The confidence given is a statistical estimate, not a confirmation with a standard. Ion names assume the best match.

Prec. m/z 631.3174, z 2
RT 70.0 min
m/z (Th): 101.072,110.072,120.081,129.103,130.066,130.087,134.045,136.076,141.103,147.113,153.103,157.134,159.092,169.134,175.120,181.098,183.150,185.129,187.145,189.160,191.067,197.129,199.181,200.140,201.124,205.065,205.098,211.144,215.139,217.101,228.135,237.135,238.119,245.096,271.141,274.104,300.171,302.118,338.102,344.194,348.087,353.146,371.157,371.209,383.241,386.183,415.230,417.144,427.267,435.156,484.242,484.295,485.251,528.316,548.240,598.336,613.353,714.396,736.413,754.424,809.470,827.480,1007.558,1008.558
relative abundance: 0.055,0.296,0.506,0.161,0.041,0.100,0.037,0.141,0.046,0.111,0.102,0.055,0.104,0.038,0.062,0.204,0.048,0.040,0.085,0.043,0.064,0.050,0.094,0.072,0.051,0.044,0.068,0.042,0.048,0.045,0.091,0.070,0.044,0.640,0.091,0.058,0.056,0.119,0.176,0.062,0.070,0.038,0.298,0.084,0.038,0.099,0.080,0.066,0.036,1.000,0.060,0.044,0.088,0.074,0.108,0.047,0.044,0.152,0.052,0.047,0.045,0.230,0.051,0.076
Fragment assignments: 134.045 [y(1)]; 191.067 [y(2)]; 338.102 [y(3)]; 435.156 [y(4)]; 548.240 [y(5)]; 344.194 [b(2)]; 415.230 [b(3)]; 528.316 [b(4)]; 714.396 [b(5)]; 827.480 [b(6)]; 274.104 [y(3)-CH4SO]; 371.157 [y(4)-CH4SO]; 417.144 [y(4)-H2O]; 484.242 [y(5)-CH4SO]; 809.470 [b(6)-H2O]; 302.118 [internal PM(ox)G]; 371.209 [internal ALW]; 427.267 [internal K(gg)AL]; 484.295 [internal ALWL]; 159.092 [immonium W]
Possible identities:
* TK(gg)ALWLPM(ox)GD (prob. 99%)
Chemical formula: C56H88N14O17S; Error: +2.4 ppm; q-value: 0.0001; Taxon: Homo sapiens; Measured neutral mass: 1260.620 Da; Residues the ladder does not order: T1-K2

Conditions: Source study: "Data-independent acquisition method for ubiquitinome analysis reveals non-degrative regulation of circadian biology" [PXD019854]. Source organism: Homo sapiens. The sample: strain: U2OS; material: cells; treatment: MG132 (proteasome inhibitor); dose: 10 µM; time: 4 h; medium: DMEM with 10% fetal bovine serum; extract: diGly (K-ε-GG) antibody enrichment; fraction: pool P1. For digestion, trypsin was used. How were the spectra acquired? On Q Exactive, using HCD.